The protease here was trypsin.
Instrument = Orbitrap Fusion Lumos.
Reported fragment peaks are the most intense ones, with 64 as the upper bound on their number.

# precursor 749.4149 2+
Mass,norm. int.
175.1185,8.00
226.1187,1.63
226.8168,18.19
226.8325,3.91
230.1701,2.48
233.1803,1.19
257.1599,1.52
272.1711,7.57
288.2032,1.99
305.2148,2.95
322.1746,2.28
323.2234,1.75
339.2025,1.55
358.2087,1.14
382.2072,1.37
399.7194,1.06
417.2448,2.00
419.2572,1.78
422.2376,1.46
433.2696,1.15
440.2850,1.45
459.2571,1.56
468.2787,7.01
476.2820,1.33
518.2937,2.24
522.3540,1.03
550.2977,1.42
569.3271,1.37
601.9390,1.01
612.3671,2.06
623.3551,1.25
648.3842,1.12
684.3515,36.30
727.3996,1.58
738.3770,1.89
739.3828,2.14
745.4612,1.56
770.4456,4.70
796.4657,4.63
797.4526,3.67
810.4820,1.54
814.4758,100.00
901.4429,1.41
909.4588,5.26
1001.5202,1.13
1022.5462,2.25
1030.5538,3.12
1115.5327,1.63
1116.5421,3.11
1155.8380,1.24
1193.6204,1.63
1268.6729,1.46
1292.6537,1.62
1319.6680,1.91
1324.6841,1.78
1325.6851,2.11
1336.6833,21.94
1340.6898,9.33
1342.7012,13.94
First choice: (tmtpro)-YTDPQLTTVR
Assignment confidence: 0.99
Could also be: none
PTMs: a TMTpro tag on the N-terminus
Molecular formula: C60[13C]7H109N15[15N]2O21
Monoisotopic mass: 1496.8159 Da
Bonds covered: 6 of 9
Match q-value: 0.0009
Residues the ladder does not order: P4-Q5, T7-V9
Assignments: 175.12: y1 | 226.12: PQ internal | 257.16: y2-NH3 | 305.21: tag ion | 339.20: PQL internal | 358.21: y3-NH3 | 440.29: a1 | 459.26: y4-NH3 | 468.28: b1 | 476.28: y4 | 569.33: b2 | 684.35: b3 | 796.47: y7-H2O | 797.45: y7-NH3 | 814.48: y7 | 909.46: b5 | 1022.55: b6 | 1030.55: y9